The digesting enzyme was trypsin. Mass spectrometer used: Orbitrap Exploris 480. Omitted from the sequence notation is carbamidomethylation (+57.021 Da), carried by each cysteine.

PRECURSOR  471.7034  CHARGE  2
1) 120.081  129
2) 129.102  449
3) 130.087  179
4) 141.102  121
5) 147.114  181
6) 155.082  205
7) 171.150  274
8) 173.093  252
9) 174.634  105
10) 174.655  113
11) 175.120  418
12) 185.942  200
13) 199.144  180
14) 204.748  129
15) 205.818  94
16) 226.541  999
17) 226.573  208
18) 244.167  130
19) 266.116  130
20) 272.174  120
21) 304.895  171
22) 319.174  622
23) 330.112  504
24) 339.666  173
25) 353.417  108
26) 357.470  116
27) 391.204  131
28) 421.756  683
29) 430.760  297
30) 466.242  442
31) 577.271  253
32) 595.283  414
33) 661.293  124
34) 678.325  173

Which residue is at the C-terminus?
It is arginine (R).

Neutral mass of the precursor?
Computed: 941.392 Da. Method: (m/z − 1.00728) × 2.

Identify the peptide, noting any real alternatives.
EAM(ox)EFSGR
Chance of being right: 98%

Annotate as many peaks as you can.
319.174 [y3], 330.112 [b3-H2O], 466.242 [y4], 175.120 [y1], 595.283 [y5], 577.271 [y5-H2O], 173.093 [a2], 678.325 [y6-CH4SO], 120.081 [Imm-F]

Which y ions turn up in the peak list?
y1, y3, y4 and y5.

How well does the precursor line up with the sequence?
From the calculated m/z, 471.7029, an error of +1.0 ppm follows.